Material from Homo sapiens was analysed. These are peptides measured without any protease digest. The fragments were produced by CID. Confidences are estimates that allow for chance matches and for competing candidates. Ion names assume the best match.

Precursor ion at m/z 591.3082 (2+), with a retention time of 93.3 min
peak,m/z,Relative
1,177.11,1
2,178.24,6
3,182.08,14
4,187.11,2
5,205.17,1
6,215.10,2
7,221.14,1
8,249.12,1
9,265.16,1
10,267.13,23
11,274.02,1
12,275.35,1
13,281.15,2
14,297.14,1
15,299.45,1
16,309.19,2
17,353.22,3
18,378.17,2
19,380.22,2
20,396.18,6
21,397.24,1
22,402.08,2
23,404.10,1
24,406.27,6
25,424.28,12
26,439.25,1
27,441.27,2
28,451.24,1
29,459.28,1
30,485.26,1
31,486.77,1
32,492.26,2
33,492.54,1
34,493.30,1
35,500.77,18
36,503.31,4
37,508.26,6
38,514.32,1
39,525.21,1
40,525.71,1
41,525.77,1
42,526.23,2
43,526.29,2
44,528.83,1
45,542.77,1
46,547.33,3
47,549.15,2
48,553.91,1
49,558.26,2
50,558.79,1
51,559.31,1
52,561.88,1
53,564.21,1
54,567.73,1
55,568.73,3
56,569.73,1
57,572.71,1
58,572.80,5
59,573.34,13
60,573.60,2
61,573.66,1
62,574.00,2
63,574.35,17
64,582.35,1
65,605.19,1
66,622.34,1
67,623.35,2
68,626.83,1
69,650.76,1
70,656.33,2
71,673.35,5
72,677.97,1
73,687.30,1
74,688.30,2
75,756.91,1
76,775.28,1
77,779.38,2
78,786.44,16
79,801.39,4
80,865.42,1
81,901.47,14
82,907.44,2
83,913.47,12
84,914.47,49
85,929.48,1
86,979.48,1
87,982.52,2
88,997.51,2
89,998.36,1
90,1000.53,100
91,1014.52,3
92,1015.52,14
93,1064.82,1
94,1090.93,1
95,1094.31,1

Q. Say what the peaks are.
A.
| m/z | ion |
|---|---|
| 182.08 | y1 +Y |
| 281.15 | y2 +V |
| 396.18 | y3 +D |
| 656.33 | y5 +FI |
| 439.25 | b4 |
| 526.29 | b5 +S |
| 673.35 | b6 +F |
| 786.44 | b7 +I |
| 901.47 | b8 +D |
| 1000.53 | b9 +V |
| 378.17 | y3-H2O |
| 982.52 | b9-H2O |

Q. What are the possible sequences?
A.
1) LPLDSFIDVY | near certain, 99%

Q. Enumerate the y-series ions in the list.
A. y1, y2, y3 and y5.

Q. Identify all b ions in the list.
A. b4, b5, b6, b7, b8 and b9.